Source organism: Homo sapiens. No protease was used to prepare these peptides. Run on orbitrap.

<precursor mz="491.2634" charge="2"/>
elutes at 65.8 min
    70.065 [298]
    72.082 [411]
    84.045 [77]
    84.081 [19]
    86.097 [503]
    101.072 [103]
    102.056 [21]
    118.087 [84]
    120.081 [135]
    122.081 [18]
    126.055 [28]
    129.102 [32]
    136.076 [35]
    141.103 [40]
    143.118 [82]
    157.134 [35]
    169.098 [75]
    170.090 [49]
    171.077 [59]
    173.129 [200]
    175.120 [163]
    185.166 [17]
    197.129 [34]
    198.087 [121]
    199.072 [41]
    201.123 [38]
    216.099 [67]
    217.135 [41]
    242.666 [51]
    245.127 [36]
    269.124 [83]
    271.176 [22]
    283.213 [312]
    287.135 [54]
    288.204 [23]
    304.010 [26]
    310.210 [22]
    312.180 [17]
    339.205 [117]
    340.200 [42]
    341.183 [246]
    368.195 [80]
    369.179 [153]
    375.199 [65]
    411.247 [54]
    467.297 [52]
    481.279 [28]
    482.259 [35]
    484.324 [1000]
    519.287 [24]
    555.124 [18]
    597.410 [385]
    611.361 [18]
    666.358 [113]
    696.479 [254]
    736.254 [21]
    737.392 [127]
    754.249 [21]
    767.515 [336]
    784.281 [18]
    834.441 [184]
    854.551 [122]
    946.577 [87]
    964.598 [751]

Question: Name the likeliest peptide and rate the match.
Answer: FPAFSGISR
Match probability: 0.95
Runners-up: n/a

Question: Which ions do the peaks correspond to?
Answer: 70.07 = imm(P), 86.10 = imm(L/I), 120.08 = imm(F), 175.12 = y(1), 217.14 = a(2), 245.13 = b(2), 482.26 = prec-H2O++, 519.29 = y(5), 666.36 = y(6), 737.39 = y(7), 834.44 = y(8)

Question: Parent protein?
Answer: Biliverdin reductase A (BLVRA, P53004), residues 164 to 172.

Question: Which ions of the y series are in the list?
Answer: y1, y5, y6, y7 and y8.

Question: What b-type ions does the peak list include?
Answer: b2.